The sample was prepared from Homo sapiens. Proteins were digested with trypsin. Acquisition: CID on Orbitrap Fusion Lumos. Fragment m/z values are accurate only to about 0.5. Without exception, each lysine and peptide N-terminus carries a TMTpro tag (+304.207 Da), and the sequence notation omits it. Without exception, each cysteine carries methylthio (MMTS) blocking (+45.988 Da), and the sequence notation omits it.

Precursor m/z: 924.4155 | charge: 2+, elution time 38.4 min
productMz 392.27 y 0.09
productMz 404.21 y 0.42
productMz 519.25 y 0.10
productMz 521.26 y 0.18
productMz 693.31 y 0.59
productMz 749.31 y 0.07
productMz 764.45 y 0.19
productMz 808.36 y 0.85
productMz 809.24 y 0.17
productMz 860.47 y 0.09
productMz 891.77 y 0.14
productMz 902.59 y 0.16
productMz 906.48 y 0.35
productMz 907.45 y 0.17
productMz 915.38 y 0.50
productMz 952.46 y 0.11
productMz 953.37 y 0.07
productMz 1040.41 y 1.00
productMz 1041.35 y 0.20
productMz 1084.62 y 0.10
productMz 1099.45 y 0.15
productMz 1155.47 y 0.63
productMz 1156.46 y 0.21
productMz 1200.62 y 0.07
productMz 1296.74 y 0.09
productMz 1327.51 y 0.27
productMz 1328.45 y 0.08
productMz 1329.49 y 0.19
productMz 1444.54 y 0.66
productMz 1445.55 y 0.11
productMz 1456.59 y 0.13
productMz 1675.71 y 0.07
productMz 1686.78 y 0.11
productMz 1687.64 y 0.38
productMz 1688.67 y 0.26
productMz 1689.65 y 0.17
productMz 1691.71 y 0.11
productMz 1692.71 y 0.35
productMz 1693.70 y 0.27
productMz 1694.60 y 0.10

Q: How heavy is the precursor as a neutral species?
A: 1846.816 Da. Working: subtract the proton mass 1.00728 from the m/z, then multiply by 2.

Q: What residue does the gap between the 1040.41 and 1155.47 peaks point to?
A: Gap of 115.06 observed, consistent with residue mass 115.03 for aspartate (D).

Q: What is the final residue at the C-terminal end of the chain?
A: Arginine (R).

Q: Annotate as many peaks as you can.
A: 392.27 = b1; 404.21 = y3; 519.25 = y4; 521.26 = b2; 693.31 = b4; 749.31 = y6; 808.36 = b5; 809.24 = b5 iso1; 915.38 = precursor-H2O^2; 952.46 = b7; 1040.41 = y9; 1041.35 = y9 iso1; 1099.45 = b8; 1155.47 = y10; 1156.46 = y10 iso1; 1200.62 = b9; 1327.51 = y12; 1328.45 = y12 iso1; 1329.49 = b10; 1444.54 = b11; 1445.55 = b11 iso1; 1456.59 = y13

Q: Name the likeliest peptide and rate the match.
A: {"SEGDDSGFTEDQTR": "99%"}

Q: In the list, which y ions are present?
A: y3, y4, y6, y9, y10, y12 and y13.

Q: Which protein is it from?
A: Serine-rich coiled-coil domain-containing protein 1 (CCSER1, Q9C0I3), residues 157 to 170.

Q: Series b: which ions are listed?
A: b1, b2, b4, b5, b7, b8, b9, b10 and b11.

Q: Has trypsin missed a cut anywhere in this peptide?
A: Missed cleavages: none.